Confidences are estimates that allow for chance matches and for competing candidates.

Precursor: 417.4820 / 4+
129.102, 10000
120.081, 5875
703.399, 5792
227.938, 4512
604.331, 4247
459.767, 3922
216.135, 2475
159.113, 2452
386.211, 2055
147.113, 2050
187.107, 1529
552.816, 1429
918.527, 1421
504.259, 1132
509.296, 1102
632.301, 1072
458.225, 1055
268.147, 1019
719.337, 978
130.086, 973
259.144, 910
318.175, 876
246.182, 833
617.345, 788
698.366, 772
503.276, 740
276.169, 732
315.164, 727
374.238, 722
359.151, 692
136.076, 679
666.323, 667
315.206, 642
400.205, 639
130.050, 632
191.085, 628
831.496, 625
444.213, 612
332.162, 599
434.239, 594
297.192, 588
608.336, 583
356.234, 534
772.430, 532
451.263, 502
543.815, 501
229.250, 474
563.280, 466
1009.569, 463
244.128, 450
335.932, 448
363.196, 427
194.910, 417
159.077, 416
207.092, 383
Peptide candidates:
- FKGTESVSKVTEQVK (0.99)
Mods: none
Precursor mass error: +3.1 ppm
Stretches of unproven order: F1-K2, G3-T4, T11-E12
Ions assigned:
129.10 y1-H2O
120.08 Imm-F
703.40 y6
604.33 y5
459.77 y8^2+
216.14 internal-SK
159.11 internal-SV-CO
147.11 y1
187.11 internal-SV
552.82 y10^2+
918.53 y8
509.30 y9^2+
632.30 b6-H2O
458.23 internal-VTEQ
130.09 y1-NH3
259.14 b2-NH3
246.18 y2
617.35 y11^2+
276.17 b2
374.24 y3
831.50 y7
434.24 b4
608.34 y11-H2O^2+
543.82 y10-H2O^2+
563.28 b5
159.08 internal-GT

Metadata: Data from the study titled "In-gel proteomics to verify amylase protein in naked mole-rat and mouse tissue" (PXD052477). Organisms in this study: Mus musculus and Heterocephalus glaber. Recorded for this sample: extract: in-gel tryptic digest. Digestion protease: trypsin. These are HCD spectra acquired on Orbitrap Exploris 480.